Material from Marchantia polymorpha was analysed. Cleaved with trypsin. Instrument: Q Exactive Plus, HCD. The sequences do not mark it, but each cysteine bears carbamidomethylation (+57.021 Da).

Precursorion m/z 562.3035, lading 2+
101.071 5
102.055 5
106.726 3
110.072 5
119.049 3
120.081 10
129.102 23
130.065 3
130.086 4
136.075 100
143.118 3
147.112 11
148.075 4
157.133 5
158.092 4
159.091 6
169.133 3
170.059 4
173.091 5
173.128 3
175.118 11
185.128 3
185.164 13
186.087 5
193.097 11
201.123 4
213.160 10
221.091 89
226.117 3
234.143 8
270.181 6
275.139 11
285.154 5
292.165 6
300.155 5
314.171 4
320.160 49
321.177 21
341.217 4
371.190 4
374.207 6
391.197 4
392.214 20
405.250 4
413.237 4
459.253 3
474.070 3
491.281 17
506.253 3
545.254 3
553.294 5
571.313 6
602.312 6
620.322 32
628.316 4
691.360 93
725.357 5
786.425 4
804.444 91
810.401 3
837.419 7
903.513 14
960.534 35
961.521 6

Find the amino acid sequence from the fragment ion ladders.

The precursor at m/z 562.3035 with charge 2+ has a neutral mass of 1122.592 Da.

The y series goes from the C-terminus, and its starting value is water plus a proton (19.018):
y1 147.112: +128.094 = K
y2 234.143: +87.031 = S
y3 321.177: +87.034 = S
y4 392.214: +71.037 = A
y5 491.281: +99.067 = V
y6 620.322: +129.041 = E
y7 691.360: +71.038 = A
y8 804.444: +113.084 = L/I
y9 903.513: +99.069 = V
y10 960.534: +57.021 = G
From the final y ion to the full peptide (MH+): 163.07 = Y

With a proton (1.007) as the starting point, the b ladder from the N-terminus reads:
b2 221.091: +220.084 = perhaps G + Y (order unknown)
b3 320.160: +99.069 = V

Match = YGVLAEVASSK, mass (calc.) = 1122.592 Da. These steps cannot tell L from I.

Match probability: 99%
Assigned peaks: y(1) = 147.112 | y(2) = 234.143 | y(3) = 321.177 | y(4) = 392.214 | y(5) = 491.281 | y(6) = 620.322 | y(7) = 691.360 | y(8) = 804.444 | y(9) = 903.513 | y(10) = 960.534 | b(2) = 221.091 | b(3) = 320.160 | y(1)-H2O = 129.102 | y(1)-NH3 = 130.086 | y(6)-H2O = 602.312 | a(2) = 193.097 | a(3) = 292.165 | parent-H2O(2+) = 553.294 | LA-CO internal = 157.133 | LA internal = 185.128 | VL-CO internal = 185.164 | VL internal = 213.160 | GVL internal = 270.181 | AEV internal = 300.155 | LAE internal = 314.171 | GVLA internal = 341.217 | AEVA internal = 371.190 | VLAE internal = 413.237 | E immonium = 102.055 | Y immonium = 136.075